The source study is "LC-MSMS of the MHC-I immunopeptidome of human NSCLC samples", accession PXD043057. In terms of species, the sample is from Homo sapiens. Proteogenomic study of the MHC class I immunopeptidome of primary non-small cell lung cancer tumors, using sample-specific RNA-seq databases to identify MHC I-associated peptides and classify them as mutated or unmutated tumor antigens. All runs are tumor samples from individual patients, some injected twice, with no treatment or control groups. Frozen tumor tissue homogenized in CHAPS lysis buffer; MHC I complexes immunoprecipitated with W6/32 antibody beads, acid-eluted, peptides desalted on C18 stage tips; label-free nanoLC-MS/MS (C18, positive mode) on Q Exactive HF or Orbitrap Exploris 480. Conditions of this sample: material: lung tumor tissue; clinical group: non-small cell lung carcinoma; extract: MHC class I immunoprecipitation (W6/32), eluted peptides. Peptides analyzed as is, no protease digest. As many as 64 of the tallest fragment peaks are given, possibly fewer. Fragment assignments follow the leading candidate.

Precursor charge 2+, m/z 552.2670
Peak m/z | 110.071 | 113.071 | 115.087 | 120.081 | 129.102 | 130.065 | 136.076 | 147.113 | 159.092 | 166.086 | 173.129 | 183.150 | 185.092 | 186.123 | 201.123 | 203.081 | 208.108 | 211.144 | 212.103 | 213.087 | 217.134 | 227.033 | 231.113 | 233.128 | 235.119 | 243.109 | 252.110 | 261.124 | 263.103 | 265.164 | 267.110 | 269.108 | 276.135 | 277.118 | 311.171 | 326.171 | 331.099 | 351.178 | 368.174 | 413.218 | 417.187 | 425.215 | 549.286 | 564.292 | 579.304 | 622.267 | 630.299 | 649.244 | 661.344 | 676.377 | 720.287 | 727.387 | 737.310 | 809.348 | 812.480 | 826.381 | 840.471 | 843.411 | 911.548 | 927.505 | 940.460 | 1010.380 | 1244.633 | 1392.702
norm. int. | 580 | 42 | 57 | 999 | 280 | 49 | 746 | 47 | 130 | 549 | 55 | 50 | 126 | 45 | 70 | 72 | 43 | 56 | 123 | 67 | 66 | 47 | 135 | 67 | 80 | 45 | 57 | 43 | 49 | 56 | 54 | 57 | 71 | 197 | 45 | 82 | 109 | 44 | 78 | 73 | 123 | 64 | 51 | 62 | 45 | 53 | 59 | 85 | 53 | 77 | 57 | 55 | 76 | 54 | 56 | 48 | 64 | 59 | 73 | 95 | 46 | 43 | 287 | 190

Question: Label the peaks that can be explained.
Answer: {"y1": 166.086, "y3": 417.187, "y5": 630.299, "y7": 843.411, "y8": 940.460, "b2": 261.124, "y2-NH3": 263.103, "y7-NH3": 826.381, "a2": 233.128, "int(PN)": 212.103, "int(HN)": 252.110, "int(PNV)": 311.171, "int(NVH)": 351.178, "int(PNVN)": 425.215, "int(PNVNVH)": 661.344, "H immonium": 110.071, "F immonium": 120.081, "Y immonium": 136.076}

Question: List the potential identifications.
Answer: YPNVNVHNF
Probability: 0.99
Alternatives: nothing close

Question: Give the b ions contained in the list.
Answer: b2.

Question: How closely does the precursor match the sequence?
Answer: The calculated m/z is 552.2671, so the error is -0.1 ppm.

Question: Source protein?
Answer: Spectrin beta chain, non-erythrocytic 2 (SPTBN2, O15020), residues 193 to 201.